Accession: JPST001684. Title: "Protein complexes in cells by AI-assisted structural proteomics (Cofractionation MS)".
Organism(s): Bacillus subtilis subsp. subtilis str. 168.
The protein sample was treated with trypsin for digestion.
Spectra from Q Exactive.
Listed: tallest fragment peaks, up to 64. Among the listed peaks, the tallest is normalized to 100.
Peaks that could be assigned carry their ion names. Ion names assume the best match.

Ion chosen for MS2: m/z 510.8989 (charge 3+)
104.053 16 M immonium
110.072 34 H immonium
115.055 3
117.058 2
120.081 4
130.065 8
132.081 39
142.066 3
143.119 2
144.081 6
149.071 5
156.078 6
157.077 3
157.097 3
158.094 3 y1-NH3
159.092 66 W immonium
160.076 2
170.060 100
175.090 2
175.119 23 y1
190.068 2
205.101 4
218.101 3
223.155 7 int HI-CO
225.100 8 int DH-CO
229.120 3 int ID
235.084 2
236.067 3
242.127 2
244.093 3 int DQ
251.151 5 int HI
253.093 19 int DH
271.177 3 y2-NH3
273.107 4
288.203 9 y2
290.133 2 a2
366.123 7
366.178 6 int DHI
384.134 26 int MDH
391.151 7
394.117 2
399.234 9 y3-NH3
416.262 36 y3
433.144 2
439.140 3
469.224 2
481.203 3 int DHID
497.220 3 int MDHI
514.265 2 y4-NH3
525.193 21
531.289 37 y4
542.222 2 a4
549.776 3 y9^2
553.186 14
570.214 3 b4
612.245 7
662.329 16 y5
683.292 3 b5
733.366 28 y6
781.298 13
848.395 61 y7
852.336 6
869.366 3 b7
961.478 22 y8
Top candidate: WMDHIDAMDQLR 99%
Formula: C65H99N19O20S2 | Calculated mass: 1529.6755 Da | Bond coverage: 9 of 11 | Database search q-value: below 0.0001 | Protein match: Protein translocase subunit SecA (secA, P28366) | Order not shown by the fragments: W1-D3